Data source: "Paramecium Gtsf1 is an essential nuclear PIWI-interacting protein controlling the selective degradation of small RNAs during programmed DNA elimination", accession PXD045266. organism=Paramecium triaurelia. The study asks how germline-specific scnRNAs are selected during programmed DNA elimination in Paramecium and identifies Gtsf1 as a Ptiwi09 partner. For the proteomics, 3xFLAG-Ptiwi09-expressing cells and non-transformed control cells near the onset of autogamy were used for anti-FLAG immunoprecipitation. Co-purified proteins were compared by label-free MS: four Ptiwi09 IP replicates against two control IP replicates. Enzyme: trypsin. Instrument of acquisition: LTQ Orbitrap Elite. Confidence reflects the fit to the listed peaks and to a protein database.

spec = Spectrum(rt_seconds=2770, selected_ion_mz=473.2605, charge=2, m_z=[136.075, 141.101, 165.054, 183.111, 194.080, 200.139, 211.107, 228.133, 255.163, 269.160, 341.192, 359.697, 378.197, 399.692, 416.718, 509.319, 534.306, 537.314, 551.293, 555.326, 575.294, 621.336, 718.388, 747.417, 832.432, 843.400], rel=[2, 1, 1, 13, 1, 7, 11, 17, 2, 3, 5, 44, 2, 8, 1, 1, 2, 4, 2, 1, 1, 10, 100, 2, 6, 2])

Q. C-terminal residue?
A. Tyrosine, i.e. Y.

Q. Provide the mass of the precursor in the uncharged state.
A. Neutral mass = 2 × (m/z − 1.00728) = 944.506 Da.

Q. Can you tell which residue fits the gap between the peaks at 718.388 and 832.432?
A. The separation is 114.044, consistent with asparagine (N) at residue mass 114.043.

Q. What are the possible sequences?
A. LNPSRPVY
ID confidence: secure

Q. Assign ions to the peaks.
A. immonium Y = 136.075; a2 = 200.139; b2-NH3 = 211.107; b2 = 228.133; internal-PSR = 341.192; y6^2 = 359.697; y3 = 378.197; y7^2 = 416.718; y4 = 534.306; internal-PSRPV = 537.314; b5-NH3 = 551.293; y5 = 621.336; y6 = 718.388; b7-NH3 = 747.417; y7 = 832.432

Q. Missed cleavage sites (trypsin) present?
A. The peptide contains none.